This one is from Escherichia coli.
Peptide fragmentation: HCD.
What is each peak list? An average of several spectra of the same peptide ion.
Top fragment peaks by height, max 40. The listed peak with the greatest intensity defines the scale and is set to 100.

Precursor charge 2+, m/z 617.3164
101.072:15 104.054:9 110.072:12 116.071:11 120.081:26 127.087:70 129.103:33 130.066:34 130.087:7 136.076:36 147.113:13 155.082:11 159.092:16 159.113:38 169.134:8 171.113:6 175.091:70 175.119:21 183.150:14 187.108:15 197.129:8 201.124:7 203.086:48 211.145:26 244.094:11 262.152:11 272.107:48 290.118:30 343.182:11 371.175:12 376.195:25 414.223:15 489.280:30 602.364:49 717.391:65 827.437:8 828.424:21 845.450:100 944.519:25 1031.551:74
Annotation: 175.119 [y1] | 262.152 [y2] | 376.195 [y3] | 489.280 [y4] | 602.364 [y5] | 717.391 [y6] | 845.450 [y7] | 944.519 [y8] | 1031.551 [y9] | 203.086 [b2] | 290.118 [b3] | 827.437 [y7-H2O] | 828.424 [y7-NH3] | 414.223 [y7-H2O^2] | 272.107 [b3-H2O] | 371.175 [b4-H2O] | 175.091 [a2] | 159.113 [int. SV-CO] | 187.108 [int. SV] | 244.094 [int. QD] | 101.072 [Q immonium] | 104.054 [M immonium]
Leading candidate: AMSVQDLLNSR (prob. 99%)
Formula: C50H88N16O18S; Matched intensity: 68%; Stretches of unproven order: A1-M2